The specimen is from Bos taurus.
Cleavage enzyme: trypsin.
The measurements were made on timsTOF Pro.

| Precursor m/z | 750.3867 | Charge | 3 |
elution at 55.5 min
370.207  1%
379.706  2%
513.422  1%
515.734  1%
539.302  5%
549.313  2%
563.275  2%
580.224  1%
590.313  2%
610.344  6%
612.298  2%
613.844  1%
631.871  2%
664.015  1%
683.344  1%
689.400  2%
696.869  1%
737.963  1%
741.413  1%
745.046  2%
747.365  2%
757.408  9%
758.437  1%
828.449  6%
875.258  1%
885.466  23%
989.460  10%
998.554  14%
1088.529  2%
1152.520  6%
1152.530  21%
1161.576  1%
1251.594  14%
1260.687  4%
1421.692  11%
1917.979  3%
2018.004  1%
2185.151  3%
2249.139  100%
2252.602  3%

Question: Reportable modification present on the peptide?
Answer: Yes, namely oxidation on M1.

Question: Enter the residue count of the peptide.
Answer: 21 amino acid residues.

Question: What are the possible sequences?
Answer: M[+15.9949]LAKEGDEVYVLGAFAGLHGR (confidence 99%)

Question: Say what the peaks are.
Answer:
y5 539.302
y11²⁺ 549.313
y6 610.344
y7 757.408
y8 828.449
y9 885.466
b9 989.460
y10 998.554
b10-CH4SO 1088.529
b10 1152.520
b11 1251.594
y12 1260.687
b13 1421.692
y18 1917.979
b19 2018.004
prec 2249.139

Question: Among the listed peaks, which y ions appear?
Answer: y5, y6, y7, y8, y9, y10, y11, y12 and y18.